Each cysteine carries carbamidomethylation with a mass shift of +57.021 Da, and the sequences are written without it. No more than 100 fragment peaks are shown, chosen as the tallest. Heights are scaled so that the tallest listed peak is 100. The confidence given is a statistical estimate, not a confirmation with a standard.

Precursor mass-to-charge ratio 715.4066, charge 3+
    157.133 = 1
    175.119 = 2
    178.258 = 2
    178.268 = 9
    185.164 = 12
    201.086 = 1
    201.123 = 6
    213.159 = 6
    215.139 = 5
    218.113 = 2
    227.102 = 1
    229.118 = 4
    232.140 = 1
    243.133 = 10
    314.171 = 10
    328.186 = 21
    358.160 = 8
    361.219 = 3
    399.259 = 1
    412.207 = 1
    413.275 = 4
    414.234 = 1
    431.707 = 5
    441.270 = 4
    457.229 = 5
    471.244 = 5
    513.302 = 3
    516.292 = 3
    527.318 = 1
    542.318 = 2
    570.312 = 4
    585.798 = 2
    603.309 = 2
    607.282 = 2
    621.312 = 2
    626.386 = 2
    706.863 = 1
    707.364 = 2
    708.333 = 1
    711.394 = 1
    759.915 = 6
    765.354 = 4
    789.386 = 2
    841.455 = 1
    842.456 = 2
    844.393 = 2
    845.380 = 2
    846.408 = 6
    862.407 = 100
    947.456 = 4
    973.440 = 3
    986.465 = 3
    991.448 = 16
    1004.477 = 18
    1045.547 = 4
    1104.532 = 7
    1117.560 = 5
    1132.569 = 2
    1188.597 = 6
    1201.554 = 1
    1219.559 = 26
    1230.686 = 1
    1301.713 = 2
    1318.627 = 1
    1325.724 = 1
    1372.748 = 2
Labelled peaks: y2 218.113, y15^2+ 711.394, y16^2+ 759.915, b2 201.123, b6 513.302, b7 626.386, y2-NH3 201.086
Rank 1: VTGAALIPPPGGTSLKPLGQAAQ
Estimated probability: 60%
Not ruled out: none close
Looks chimeric with: LEALGTGWEELGR, charge 2, m/z 715.87; its peaks: y1 175.119, y2 232.140, b2 243.133, b3 314.171, y5 603.309, y6 789.386, y7 846.408, y8 947.456, y9 1004.477, y10 1117.560, y11 1188.597

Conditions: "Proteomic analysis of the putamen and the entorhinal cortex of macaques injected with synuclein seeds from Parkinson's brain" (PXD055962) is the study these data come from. Putamen and entorhinal cortex patches lysed in RIPA; 5 µg protein short SDS-PAGE, in-gel trypsin digestion, peptide extraction; label-free LC-MS/MS on Orbitrap Fusion Lumos. Digest: trypsin. Tandem mass spectra were obtained on Orbitrap Fusion Lumos by means of HCD fragmentation.